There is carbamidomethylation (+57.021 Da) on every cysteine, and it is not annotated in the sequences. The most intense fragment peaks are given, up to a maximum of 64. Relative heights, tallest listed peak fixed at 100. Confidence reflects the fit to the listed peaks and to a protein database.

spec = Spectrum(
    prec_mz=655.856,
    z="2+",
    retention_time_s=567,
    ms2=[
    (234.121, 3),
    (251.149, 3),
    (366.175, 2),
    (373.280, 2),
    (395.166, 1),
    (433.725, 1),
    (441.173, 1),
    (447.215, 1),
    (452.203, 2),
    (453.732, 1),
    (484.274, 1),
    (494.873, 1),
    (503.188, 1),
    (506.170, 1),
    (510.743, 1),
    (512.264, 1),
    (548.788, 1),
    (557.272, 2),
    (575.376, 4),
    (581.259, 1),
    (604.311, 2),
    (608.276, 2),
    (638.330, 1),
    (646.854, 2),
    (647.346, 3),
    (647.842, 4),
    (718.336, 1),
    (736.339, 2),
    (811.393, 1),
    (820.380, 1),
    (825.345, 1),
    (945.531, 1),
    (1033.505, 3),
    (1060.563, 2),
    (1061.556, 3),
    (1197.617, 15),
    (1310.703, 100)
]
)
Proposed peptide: LHDNQQTTILK (confidence 0.99)
Modifications: none; Formula: C56H95N17O19; Theoretical neutral mass: 1309.6990 Da; Explained intensity: 84%; Backbone bonds with an ion: 6 of 10; From protein: Uncharacterized protein YML020W (YML020W, Q03722); Location: 84-94; Protein's organism: Saccharomyces cerevisiae; Precursor neutral mass: 1309.697 Da
Labelled peaks:
251.15 → b2
366.18 → b3
373.28 → y3
575.38 → y5
608.28 → b5
646.85 → parent-H2O^2
647.35 → parent-NH3^2
647.84 → parent-NH3^2 iso1
736.34 → b6
945.53 → y8
1033.51 → b9-H2O
1060.56 → y9
1061.56 → y9 iso1
1197.62 → y10
1310.70 → parent

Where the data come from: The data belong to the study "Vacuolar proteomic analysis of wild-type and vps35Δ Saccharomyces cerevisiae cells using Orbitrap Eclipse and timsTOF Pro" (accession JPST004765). Sample from Saccharomyces cerevisiae. Conditions of this sample: strain: BY4741; material: isolated vacuoles; genotype: vps35 deletion; time: stationary phase. The digesting enzyme was trypsin.